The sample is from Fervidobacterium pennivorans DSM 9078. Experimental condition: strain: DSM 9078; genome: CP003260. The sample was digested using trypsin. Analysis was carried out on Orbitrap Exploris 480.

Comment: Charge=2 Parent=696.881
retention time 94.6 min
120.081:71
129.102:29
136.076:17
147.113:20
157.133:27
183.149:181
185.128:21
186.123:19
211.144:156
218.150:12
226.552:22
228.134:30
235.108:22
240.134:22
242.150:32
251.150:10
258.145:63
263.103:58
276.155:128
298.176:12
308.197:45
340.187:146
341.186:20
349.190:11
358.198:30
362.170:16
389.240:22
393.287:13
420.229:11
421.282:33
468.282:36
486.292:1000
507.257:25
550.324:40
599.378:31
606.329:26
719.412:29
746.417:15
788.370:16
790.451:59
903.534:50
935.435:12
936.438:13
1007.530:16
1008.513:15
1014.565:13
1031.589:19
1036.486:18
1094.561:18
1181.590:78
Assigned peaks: 120.08 = imm(F), 129.10 = y1-H2O, 147.11 = y1, 218.15 = y2, 235.11 = a2, 263.10 = b2, 349.19 = y3, 362.17 = b3, 420.23 = y4, 507.26 = y5, 606.33 = y6, 719.41 = y7, 790.45 = y8, 903.53 = y9, 1014.57 = y10-NH3, 1031.59 = y10
Peptide: FDVQLAIVSAMAK (very strong)
PTMs: none
Elemental formula: C63H105N15O18S
Calculated monoisotopic mass: 1391.7483 Da
Explained intensity: 17%
Backbone bonds with an ion: 11 of 12
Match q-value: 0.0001
Observed mass: 1391.747 Da
Order not shown by the fragments: F1-D2